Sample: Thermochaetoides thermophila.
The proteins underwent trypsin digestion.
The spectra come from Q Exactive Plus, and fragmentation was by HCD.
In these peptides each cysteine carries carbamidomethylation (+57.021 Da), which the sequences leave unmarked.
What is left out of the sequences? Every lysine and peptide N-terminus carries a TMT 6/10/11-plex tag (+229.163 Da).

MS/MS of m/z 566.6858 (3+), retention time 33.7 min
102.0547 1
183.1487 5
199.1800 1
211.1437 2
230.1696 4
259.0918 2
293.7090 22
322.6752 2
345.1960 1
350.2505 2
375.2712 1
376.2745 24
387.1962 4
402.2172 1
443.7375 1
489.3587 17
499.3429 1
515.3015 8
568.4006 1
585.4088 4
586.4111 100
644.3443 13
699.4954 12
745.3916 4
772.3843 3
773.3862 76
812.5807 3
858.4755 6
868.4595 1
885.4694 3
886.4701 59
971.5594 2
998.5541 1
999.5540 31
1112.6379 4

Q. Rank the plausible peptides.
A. DGIEEILLPLK
Confidence: 99%
Other candidates: n/a

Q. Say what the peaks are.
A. y1 (376.2745); y2 (489.3587); y3 (586.4111); y3(2+) (293.7090); y4 (699.4954); y4(2+) (350.2505); y5 (812.5807); b1 (345.1960); b2 (402.2172); b3 (515.3015); b4 (644.3443); b5 (773.3862); b6 (886.4701); b7 (999.5540); b8 (1112.6379); y3-H2O (568.4006); b6-H2O (868.4595); a5 (745.3916); a6 (858.4755); a7 (971.5594); internal LP-CO (183.1487); internal LP (211.1437); internal EE (259.0918); immonium E (102.0547); cleaved tag (230.1696)

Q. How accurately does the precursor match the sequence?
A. Theoretical m/z 566.6866; mass error -1.5 ppm.

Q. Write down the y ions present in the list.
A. y1, y2, y3, y4 and y5.

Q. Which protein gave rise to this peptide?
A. Putative proteasome protein (CTHT_0010260, G0S0J7, Chaetomium thermophilum), residues 253 to 263.